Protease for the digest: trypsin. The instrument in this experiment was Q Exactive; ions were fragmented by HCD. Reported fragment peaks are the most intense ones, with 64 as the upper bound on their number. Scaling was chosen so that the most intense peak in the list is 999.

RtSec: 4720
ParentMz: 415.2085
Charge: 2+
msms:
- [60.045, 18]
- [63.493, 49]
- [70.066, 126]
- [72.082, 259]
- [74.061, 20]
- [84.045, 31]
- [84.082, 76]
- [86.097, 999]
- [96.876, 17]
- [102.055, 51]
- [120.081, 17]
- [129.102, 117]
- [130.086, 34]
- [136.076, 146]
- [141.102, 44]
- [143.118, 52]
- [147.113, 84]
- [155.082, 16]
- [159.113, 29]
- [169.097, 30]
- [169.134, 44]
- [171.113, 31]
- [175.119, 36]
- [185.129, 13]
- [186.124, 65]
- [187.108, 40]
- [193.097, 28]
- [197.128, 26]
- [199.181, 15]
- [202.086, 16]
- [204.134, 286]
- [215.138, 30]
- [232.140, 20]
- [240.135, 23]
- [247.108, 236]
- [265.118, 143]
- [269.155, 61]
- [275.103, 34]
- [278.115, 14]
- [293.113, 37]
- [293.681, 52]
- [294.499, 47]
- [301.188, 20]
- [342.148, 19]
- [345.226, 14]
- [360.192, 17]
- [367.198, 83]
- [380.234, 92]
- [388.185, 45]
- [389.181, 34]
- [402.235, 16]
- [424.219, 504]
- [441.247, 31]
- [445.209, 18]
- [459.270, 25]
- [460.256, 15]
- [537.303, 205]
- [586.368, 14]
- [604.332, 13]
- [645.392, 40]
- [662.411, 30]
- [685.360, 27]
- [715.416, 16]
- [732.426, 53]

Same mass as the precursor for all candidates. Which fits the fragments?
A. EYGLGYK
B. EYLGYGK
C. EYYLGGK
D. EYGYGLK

B; EYLGYGK. Matched fragment ions of the b and y series: 5 for A, 7 for B, 5 for C and 4 for D.

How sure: 99%
Peak labels:
147.113 y(1) +K
204.134 y(2) +G
367.198 y(3) +Y
424.219 y(4) +G
537.303 y(5) +L
269.155 y(5)++
293.113 b(2) +EY
129.102 y(1)-H2O
130.086 y(1)-NH3
186.124 y(2)-H2O
187.108 y(2)-NH3
275.103 b(2)-H2O
388.185 b(3)-H2O
445.209 b(4)-H2O
102.055 a(1)
265.118 a(2)
143.118 internal-LG-CO
171.113 internal-LG
278.115 internal-GYG
84.045 immonium E-H2O
84.082 immonium K-NH3
86.097 immonium L/I
136.076 immonium Y